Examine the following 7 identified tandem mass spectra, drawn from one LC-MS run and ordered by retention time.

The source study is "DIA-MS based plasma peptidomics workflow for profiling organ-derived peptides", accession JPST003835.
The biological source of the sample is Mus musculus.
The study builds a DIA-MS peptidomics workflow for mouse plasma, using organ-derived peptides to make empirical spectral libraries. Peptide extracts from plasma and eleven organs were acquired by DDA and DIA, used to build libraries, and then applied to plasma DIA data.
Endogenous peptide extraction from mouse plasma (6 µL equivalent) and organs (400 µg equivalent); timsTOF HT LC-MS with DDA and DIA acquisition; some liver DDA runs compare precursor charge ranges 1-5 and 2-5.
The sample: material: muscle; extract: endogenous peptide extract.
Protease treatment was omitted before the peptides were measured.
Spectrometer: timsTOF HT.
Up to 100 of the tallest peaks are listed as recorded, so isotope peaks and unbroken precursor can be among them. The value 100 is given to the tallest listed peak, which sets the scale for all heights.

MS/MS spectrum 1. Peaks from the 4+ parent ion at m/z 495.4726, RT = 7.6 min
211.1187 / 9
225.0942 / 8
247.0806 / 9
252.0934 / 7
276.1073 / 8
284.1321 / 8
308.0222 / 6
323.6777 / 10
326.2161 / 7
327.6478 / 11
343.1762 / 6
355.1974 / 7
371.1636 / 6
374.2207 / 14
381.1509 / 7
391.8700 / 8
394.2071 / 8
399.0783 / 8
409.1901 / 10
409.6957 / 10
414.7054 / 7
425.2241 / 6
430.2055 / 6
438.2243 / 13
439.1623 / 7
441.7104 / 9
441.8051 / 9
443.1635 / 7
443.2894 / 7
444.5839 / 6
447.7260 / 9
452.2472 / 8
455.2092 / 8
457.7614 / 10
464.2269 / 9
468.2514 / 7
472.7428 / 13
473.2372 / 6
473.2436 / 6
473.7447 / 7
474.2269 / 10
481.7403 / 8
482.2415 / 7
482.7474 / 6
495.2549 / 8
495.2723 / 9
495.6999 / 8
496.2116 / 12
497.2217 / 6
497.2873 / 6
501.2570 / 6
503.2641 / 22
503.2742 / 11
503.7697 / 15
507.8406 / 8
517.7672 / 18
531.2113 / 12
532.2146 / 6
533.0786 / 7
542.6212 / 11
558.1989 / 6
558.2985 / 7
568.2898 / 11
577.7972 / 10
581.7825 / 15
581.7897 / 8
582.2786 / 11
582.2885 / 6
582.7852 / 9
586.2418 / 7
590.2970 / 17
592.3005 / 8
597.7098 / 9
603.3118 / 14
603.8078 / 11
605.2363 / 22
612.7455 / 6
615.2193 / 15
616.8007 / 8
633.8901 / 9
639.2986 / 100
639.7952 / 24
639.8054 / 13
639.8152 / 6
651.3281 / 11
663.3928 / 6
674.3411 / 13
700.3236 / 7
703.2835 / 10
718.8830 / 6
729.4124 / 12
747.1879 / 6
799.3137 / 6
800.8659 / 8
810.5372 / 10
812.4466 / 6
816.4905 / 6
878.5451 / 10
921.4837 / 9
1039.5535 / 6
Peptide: ARERFSQSAEDPSSSHMG - probable
Marked peaks: b11++ 639.2986 | b11++ 13C 639.7952 | y6 605.2363 | b10++ 581.7825 | b7++ 438.2243 | b8-H2O++ 472.7428 | b11++ 13C 639.8054 | internal PSSSH 496.2116 | b10++ 13C 582.2786 | b10++ 13C2 582.7852 | b2-NH3 211.1187 | b8++ 481.7403 | b8++ 13C 482.2415 | b10++ 13C 582.2885 | b8-H2O++ 13C 473.2436 | b8++ 13C2 482.7474 | b8-NH3++ 473.2372 | y8-H2O 799.3137

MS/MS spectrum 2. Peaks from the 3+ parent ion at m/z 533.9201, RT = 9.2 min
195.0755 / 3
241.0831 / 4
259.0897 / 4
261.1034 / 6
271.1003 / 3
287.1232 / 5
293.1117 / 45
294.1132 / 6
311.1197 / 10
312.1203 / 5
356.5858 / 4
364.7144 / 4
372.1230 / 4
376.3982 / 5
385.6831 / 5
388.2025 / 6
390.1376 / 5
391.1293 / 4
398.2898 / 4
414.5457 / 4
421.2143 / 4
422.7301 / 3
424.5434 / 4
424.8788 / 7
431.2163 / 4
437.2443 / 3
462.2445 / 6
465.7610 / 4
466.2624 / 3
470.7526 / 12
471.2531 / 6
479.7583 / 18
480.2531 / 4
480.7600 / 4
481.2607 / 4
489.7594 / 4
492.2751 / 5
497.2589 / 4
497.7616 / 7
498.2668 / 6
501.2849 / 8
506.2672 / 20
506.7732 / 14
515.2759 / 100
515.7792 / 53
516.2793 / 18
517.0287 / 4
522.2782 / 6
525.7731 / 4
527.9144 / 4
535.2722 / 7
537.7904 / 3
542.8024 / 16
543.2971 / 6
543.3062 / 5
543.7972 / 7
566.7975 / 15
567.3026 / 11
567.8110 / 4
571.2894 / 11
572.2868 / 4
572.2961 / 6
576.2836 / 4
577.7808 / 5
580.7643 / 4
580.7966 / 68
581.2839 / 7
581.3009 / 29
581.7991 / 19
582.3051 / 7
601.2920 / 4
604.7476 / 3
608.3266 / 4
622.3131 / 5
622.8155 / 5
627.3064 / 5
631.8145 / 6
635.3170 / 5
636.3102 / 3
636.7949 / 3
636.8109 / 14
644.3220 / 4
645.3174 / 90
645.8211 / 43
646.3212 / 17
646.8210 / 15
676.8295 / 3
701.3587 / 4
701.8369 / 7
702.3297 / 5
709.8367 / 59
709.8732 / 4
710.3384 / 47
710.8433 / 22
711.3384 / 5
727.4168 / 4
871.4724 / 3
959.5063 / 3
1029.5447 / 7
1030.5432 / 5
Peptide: KIRAGGSGSGSAMEEY - confident
Marked peaks: b12++ 515.2759 | b14++ 645.3174 | b13++ 580.7966 | b15++ 709.8367 | b12++ 13C 515.7792 | b15++ 13C 710.3384 | y2-H2O 293.1117 | b14++ 13C 645.8211 | b13++ 13C 581.3009 | b15++ 13C2 710.8433 | b12-H2O++ 506.2672 | b13++ 13C2 581.7991 | b12++ 13C2 516.2793 | b11++ 479.7583 | b14++ 13C2 646.3212 | b14++ 13C3 646.8210 | b14-NH3++ 636.8109 | b12-H2O++ 13C 506.7732 | b11-H2O++ 470.7526 | y2 311.1197 | b13++ 13C3 582.3051 | b12 1029.5447 | b11-H2O++ 13C 471.2531 | y2-H2O 13C 294.1132 | b12 13C 1030.5432 | b15++ 13C3 711.3384 | b8 727.4168 | b3 398.2898 | parent-H2O+++ 527.9144 | b10 871.4724 | b14-H2O++ 636.3102

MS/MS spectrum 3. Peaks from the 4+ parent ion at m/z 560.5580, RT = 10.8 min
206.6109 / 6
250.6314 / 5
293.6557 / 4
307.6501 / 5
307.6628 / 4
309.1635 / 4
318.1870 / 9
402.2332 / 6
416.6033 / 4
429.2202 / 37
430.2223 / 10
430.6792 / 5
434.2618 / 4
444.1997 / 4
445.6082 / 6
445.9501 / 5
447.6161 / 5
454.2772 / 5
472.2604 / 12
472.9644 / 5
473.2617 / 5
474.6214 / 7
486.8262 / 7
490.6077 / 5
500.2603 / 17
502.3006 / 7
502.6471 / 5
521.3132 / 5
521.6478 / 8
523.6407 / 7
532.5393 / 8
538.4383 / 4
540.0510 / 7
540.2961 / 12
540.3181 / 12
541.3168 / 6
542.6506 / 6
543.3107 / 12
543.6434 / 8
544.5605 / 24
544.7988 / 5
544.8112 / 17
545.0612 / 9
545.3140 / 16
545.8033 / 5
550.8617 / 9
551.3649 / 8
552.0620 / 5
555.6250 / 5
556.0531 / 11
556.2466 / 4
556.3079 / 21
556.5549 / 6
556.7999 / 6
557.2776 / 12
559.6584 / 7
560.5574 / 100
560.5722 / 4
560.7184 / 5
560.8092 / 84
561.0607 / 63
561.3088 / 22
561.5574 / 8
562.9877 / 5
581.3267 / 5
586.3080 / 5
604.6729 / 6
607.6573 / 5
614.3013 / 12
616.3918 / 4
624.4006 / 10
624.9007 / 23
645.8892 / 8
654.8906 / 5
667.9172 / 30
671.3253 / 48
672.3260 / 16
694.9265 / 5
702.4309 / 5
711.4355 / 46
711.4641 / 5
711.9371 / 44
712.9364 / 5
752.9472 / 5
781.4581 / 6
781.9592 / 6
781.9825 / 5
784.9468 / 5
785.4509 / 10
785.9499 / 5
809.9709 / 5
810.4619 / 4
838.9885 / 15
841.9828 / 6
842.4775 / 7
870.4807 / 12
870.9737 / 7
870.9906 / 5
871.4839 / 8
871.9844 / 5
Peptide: RGSQAGGGM[Oxidation]SSFKTRVKSRIL - confident
Marked peaks: parent++++ 560.5574 | parent++++ 13C 560.8092 | parent++++ 13C2 561.0607 | b8 671.3253 | y12++ 711.4355 | y12++ 13C 711.9371 | b4 429.2202 | y11++ 667.9172 | parent-CH4SO++++ 544.5605 | parent++++ 13C3 561.3088 | parent-NH3++++ 556.3079 | b5 500.2603 | parent-CH4SO++++ 13C 544.8112 | parent-CH4SO++++ 13C3 545.3140 | b8 13C 672.3260 | y16++ 870.4807 | b7 614.3013 | a5 472.2604 | b6 557.2776 | parent-H2O++++ 556.0531 | b4 13C 430.2223 | y10++ 624.4006 | y9++ 550.8617 | parent-CH4SO++++ 13C2 545.0612 | y9++ 13C 551.3649 | y13+++ 523.6407 | y15++ 13C 842.4775 | y8++ 486.8262 | y12+++ 474.6214 | parent-NH3++++ 13C 556.5549 | y15++ 841.9828 | y14+++ 542.6506 | y11+++ 445.6082 | b5++ 250.6314 | a7 586.3080 | b7++ 307.6501 | y15-CH4SO++ 809.9709 | y13++ 784.9468 | a5 13C 473.2617 | y12-H2O++ 702.4309 | y13-CH4SO++ 752.9472 | y10+++ 416.6033 | b10-H2O++ 444.1997

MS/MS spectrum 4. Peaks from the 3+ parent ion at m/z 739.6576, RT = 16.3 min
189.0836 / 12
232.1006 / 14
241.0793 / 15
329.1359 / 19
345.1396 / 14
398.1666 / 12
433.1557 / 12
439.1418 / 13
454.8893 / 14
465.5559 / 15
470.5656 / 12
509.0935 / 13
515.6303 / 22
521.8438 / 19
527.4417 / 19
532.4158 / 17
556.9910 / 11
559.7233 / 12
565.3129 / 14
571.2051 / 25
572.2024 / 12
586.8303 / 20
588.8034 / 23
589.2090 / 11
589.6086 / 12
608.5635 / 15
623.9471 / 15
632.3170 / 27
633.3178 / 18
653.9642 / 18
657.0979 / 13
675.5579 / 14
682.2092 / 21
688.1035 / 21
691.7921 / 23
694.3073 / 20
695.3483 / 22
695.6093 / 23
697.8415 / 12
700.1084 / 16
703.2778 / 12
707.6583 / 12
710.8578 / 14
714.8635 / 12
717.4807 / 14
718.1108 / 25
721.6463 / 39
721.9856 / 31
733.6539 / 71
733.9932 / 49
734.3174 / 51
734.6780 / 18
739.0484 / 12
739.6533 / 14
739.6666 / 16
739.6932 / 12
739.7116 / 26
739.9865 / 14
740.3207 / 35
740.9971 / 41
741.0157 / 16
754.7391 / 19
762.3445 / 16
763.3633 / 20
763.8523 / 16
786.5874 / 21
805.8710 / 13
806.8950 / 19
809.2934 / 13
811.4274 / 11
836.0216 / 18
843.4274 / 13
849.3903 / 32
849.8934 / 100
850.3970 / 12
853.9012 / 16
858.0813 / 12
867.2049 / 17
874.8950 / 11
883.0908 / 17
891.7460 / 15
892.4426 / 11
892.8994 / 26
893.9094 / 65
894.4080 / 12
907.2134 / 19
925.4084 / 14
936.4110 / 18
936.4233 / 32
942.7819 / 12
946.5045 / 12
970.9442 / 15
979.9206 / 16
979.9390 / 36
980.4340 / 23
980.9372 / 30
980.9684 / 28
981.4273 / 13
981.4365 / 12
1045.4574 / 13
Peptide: EESSSSSEMSSSGGHFGLKMR - confident
Marked peaks: parent-H2O+++ 733.6539 | parent-H2O+++ 13C 733.9932 | y19++ 979.9390 | y16++ 849.3903 | y18++ 936.4233 | y19++ 13C2 980.9372 | y12++ 632.3170 | y17++ 892.8994 | y11++ 588.8034 | y19++ 13C 980.4340 | b2-H2O 241.0793 | y19-H2O++ 970.9442 | parent+++ 739.6533 | y15++ 805.8710 | y13++ 697.8415 | y19++ 13C3 981.4365 | b4 433.1557 | b6-H2O 589.2090

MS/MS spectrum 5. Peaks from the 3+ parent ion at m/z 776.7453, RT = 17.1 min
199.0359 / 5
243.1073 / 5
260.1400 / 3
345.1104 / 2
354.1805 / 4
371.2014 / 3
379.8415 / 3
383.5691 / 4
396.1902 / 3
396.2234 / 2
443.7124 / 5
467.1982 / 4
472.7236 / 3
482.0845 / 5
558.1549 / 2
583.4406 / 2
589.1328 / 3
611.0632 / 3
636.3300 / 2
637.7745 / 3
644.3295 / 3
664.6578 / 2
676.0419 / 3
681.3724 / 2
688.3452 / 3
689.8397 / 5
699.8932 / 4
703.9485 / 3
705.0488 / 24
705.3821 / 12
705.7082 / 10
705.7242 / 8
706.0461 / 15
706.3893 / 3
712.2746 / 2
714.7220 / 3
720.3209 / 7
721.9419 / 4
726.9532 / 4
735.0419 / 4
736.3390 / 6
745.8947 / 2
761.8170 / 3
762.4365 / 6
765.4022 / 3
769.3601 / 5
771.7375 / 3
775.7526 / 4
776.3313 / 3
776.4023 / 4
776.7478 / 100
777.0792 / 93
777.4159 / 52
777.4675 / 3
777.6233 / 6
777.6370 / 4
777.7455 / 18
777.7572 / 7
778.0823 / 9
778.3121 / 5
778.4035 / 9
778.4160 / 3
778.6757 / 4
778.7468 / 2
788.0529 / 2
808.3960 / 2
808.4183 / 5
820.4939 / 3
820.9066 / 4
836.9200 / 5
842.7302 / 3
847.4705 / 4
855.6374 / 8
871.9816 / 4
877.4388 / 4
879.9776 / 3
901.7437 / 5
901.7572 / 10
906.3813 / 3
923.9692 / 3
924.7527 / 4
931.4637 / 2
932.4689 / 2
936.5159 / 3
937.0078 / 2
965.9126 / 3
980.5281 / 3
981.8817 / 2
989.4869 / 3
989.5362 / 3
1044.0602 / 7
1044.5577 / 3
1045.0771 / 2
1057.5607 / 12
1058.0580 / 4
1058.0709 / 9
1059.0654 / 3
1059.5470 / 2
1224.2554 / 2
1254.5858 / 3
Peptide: SQPGQLKTIGQMKSQTMLKSH - probable
Marked peaks: y2 243.1073 | y3-NH3 354.1805 | y3 371.2014 | b9-NH3 936.5159 | y12++ 688.3452 | y8 931.4637 | y9 1059.5470 | y8 13C 932.4689

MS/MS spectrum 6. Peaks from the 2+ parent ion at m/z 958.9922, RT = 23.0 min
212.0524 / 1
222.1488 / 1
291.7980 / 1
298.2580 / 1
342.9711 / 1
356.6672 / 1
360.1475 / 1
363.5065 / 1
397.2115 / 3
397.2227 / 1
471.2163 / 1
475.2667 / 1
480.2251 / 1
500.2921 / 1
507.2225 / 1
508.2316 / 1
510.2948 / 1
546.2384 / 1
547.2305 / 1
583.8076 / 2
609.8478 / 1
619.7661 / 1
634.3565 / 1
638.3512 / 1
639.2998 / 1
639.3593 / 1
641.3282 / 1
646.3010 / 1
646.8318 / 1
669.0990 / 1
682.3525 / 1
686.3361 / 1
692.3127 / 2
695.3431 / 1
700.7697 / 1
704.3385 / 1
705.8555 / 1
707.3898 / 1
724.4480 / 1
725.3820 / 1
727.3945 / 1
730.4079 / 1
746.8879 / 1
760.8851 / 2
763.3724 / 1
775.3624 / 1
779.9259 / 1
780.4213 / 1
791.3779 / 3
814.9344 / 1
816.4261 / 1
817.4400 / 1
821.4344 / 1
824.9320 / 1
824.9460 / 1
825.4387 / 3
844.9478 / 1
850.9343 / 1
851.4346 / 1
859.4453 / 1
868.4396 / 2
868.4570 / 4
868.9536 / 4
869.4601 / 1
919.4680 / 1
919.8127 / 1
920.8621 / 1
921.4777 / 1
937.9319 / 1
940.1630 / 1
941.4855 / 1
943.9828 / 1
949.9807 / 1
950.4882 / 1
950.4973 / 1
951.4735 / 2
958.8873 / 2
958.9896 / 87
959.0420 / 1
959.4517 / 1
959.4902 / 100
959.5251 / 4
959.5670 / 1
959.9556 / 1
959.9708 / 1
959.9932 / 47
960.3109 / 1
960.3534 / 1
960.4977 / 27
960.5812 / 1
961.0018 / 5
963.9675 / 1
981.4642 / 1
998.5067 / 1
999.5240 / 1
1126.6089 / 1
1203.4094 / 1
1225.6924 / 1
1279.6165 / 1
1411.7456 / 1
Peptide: SGGSAFGQVKSSVSQIKSY - confident
Marked peaks: parent++ 13C 959.4902 | parent++ 958.9896 | b18++ 868.4570 | b18++ 13C 868.9536 | y3 397.2115 | b9 791.3779 | b16++ 760.8851 | b8 692.3127 | b5 360.1475 | y10 1126.6089 | b18-H2O++ 859.4453 | b6 507.2225 | b15++ 704.3385 | y9 998.5067 | a9 763.3724 | y6 725.3820 | y11 1225.6924 | y4 510.2948 | b15-H2O++ 695.3431 | b17-NH3++ 816.4261 | b18++ 13C2 869.4601 | b7-H2O 546.2384 | y15++ 814.9344 | b10 919.4680 | y5 638.3512 | b17++ 824.9320 | parent-H2O++ 949.9807 | parent-H2O++ 13C 950.4882 | b14 1279.6165

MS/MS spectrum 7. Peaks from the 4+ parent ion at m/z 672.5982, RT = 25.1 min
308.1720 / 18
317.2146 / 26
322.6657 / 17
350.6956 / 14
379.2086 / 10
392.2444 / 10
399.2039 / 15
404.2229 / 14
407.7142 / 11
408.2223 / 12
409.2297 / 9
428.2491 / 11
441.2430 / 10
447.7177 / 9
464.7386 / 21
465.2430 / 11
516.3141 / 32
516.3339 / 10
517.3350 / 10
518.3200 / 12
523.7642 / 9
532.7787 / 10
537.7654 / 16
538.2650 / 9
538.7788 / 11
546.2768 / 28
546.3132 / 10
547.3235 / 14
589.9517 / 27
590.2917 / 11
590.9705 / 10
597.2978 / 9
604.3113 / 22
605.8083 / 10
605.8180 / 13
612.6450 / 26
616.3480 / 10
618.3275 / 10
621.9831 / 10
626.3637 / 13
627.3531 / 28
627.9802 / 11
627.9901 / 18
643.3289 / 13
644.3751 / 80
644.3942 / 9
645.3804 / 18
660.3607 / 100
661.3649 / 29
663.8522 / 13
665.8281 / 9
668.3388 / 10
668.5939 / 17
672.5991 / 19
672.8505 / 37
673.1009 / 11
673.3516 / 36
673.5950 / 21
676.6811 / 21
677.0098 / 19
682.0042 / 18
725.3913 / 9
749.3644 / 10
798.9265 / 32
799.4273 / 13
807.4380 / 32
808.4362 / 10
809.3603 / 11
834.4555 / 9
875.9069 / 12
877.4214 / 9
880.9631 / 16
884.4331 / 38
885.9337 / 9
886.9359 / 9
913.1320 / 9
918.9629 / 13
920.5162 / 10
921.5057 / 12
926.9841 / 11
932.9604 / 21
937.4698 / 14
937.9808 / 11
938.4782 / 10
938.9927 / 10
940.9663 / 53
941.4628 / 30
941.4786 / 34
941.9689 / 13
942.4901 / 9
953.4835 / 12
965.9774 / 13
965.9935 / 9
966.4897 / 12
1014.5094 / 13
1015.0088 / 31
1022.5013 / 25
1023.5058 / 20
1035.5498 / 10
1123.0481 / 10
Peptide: RKNFNPGNYFTKGGADLYQAQLKG - confident
Marked peaks: b5 660.3607 | y6 644.3751 | b17++ 940.9663 | b16++ 884.4331 | parent++++ 13C 672.8505 | y7 807.4380 | y15++ 798.9265 | y5 516.3141 | y19++ 13C 1015.0088 | b17++ 13C 941.4628 | b5 13C 661.3649 | b9++ 546.2768 | y6-NH3 627.3531 | b16+++ 589.9517 | y3 317.2146 | b18++ 1022.5013 | b8++ 464.7386 | y19+++ 676.6811 | parent++++ 672.5991 | y19+++ 13C 677.0098 | y6 13C 645.3804 | b18+++ 682.0042 | parent-NH3++++ 13C 668.5939 | b9-NH3++ 537.7654 | b7-NH3++ 399.2039 | y7++ 404.2229 | y17++ 937.4698 | b5-NH3 643.3289 | y15++ 13C 799.4273 | y19++ 1014.5094 | b17++ 13C2 941.9689 | b16-NH3++ 875.9069 | y18++ 13C 966.4897 | a4 518.3200 | y4-NH3 428.2491 | b7++ 407.7142 | b8++ 13C 465.2430 | b16+++ 13C 590.2917 | parent++++ 13C2 673.1009 | y8 920.5162 | b4 546.3132 | parent-NH3++++ 668.3388 | y9 1035.5498 | internal QAQL 441.2430 | y7 13C 808.4362 | b6++ 379.2086 | y14++ 725.3913 | y18++ 965.9935 | b9-NH3++ 13C 538.2650